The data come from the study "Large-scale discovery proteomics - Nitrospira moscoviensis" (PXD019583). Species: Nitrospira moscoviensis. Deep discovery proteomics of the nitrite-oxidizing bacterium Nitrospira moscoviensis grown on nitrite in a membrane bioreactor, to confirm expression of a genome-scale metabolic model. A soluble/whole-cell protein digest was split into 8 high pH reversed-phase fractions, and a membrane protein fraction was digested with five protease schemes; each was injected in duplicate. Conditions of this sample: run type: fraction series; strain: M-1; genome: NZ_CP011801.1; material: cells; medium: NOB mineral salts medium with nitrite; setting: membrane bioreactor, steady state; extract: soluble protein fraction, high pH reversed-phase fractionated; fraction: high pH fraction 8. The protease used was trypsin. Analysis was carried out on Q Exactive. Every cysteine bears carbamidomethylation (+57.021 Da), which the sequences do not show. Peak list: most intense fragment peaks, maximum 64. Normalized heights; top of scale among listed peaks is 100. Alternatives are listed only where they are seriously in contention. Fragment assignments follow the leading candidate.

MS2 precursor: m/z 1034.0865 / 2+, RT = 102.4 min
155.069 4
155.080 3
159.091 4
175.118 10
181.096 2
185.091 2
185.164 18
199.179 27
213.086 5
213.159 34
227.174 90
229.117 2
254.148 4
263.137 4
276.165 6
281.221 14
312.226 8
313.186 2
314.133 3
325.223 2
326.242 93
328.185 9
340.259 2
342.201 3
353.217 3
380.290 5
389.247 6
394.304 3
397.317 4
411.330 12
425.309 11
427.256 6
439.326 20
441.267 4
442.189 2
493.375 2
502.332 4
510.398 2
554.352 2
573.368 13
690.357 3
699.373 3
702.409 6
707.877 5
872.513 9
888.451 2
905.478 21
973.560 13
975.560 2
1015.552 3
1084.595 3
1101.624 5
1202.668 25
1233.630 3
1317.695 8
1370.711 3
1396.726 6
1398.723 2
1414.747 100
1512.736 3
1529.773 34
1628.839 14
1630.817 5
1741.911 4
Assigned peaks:
175.118  y1 +R
276.165  y2 +T
389.247  y3 +L
502.332  y4 +L
573.368  y5 +A
702.409  y6 +E
872.513  y8 +GL
973.560  y9 +T
1101.624  y10 +Q
1202.668  y11 +T
1317.695  y12 +D
1414.747  y13 +P
707.877  y13++
1529.773  y14 +D
1628.839  y15 +V
1741.911  y16 +L
227.174  b2 +LL
326.242  b3 +V
439.326  b4 +L
1084.595  y10-NH3
1396.726  y13-H2O
1512.736  y14-NH3
199.179  a2
411.330  a4
185.091  int(DP-CO)
185.164  int(LV-CO)
213.086  int(DP)
213.159  int(LV)
312.226  int(VLV)
314.133  int(PDT)
328.185  int(LVD)
425.309  int(LVLV)
427.256  int(VLVD)
442.189  int(PDTQ)
Peptide matches:
#1 LLVLVDPDTQTGLEALLTR (confidence 0.99)
PTMs: none
Molecular formula: C92H159N23O30
Monoisotopic mass: 2066.1623 Da
Matched intensity: 84%
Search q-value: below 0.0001
Neutral mass: 2066.158 Da
Stretches of unproven order: G12-L13